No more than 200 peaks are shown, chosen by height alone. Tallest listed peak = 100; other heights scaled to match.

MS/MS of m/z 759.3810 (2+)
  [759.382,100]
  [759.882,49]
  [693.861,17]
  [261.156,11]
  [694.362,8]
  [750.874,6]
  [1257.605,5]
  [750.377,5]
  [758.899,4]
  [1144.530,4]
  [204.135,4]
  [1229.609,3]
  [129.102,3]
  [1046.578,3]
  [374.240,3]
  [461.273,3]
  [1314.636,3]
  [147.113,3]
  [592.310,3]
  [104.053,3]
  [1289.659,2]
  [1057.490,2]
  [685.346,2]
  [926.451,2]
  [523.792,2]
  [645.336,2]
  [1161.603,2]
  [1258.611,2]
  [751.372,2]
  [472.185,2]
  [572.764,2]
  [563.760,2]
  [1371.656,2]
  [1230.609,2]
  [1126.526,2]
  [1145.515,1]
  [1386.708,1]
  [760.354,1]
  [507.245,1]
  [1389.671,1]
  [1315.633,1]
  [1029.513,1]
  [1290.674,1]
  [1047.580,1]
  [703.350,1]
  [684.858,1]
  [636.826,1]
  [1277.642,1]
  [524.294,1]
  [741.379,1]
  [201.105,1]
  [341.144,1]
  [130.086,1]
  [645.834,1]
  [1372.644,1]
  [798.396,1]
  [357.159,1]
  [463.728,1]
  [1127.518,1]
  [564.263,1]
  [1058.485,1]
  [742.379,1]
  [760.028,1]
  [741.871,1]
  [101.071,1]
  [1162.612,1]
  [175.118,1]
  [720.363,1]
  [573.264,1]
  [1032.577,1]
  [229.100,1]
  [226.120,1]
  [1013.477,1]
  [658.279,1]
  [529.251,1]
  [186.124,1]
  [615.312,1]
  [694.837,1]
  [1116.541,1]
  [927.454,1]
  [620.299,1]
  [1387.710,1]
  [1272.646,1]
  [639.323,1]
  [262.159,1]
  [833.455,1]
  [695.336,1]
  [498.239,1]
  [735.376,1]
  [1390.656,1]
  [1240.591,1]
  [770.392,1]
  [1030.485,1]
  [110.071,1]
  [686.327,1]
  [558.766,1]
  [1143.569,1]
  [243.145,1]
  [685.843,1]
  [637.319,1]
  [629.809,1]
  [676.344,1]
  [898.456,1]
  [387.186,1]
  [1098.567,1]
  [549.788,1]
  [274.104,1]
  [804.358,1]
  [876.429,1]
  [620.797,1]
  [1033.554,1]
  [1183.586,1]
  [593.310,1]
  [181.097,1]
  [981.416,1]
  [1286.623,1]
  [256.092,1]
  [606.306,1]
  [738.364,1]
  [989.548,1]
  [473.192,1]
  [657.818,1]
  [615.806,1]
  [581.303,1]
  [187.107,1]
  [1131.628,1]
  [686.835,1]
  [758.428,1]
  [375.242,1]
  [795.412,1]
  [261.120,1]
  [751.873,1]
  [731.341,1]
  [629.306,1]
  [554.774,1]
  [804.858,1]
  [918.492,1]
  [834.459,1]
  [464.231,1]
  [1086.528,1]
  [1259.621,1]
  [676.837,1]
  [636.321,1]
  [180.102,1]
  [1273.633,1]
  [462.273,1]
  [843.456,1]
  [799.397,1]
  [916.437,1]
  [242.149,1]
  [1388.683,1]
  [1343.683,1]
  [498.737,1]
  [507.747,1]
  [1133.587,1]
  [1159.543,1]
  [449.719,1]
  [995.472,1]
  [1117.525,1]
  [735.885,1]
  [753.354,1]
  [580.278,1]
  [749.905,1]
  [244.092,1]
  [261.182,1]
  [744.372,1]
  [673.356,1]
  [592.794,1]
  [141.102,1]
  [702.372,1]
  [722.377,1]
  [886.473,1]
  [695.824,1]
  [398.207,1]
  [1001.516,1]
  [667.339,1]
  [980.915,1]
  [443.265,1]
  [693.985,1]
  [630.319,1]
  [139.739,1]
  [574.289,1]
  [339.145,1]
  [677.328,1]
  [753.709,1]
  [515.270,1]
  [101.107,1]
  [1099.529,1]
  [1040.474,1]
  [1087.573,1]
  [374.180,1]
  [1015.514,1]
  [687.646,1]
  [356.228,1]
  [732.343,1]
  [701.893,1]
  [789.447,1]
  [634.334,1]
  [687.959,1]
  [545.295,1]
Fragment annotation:
147.113  y1
204.135  y2
261.156  y3
374.240  y4
461.273  y5
592.310  y6
720.363  y7
833.455  y8
989.548  y9
1046.578  y10
523.792  y10++
1161.603  y11
581.303  y11++
1289.659  y12
645.336  y12++
1386.708  y13
693.861  y13++
229.100  b2
357.159  b3
472.185  b4
798.396  b7
926.451  b8
463.728  b8++
1057.490  b9
529.251  b9++
1144.530  b10
572.764  b10++
1257.605  b11
629.306  b11++
1314.636  b12
657.818  b12++
1371.656  b13
686.327  b13++
129.102  y1-H2O
130.086  y1-NH3
186.124  y2-H2O
187.107  y2-NH3
243.145  y3-H2O
356.228  y4-H2O
443.265  y5-H2O
703.350  y7-NH3
1272.646  y12-NH3
636.321  y12-H2O++
636.826  y12-NH3++
684.858  y13-H2O++
685.346  y13-NH3++
339.145  b3-H2O
1040.474  b9-NH3
1126.526  b10-H2O
563.760  b10-H2O++
1240.591  b11-NH3
620.299  b11-H2O++
677.328  b13-H2O++
201.105  a2
898.456  a8
1229.609  a11
750.377  precursor-H2O++
750.874  precursor-NH3++
759.382  precursor++
226.120  int. PQ
242.149  int. IQ
244.092  int. QD
341.144  int. PQD
101.071  Imm-Q
101.107  Imm-K
104.053  Imm-M
262.159  y3 13C
375.242  y4 13C
462.273  y5 13C
464.231  b8++ 13C
473.192  b4 13C
524.294  y10++ 13C
564.263  b10-H2O++ 13C
573.264  b10++ 13C
593.310  y6 13C
620.797  b11-H2O++ 13C
629.809  b11++ 13C
645.834  y12++ 13C
685.843  y13-NH3++ 13C
694.362  y13++ 13C
751.372  precursor-NH3++ 13C
751.873  precursor-NH3++ 13C2
759.882  precursor++ 13C
799.397  b7 13C
834.459  y8 13C
927.454  b8 13C
1047.580  y10 13C
1058.485  b9 13C
1162.612  y11 13C
1230.609  a11 13C
1258.611  b11 13C
1259.621  b11 13C2
1290.674  y12 13C
1315.633  b12 13C
1387.710  y13 13C
Proposed peptide: MPQDGRIQMSIGGK, probability 99%
Modified residues: none
Formula: C62H108N20O20S2
Calculated mass: 1516.7490 Da
Share of listed intensity explained: 86%
Cleavages seen: 13 of 13
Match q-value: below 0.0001
Source protein: Type II secretion system protein E (Amuc_1586, B2ULL9)
Species: Akkermansia muciniphila
Measured neutral mass: 1516.747 Da

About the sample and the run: Organism(s): Akkermansia muciniphila ATCC BAA-835. Sample conditions: strain: MucT (ATCC BAA-835); material: cells; medium: basal medium; treatment: vehicle control; time: 12 h. Proteins were proteolysed with trypsin. Precursors were fragmented using HCD; instrument: Orbitrap Exploris 480.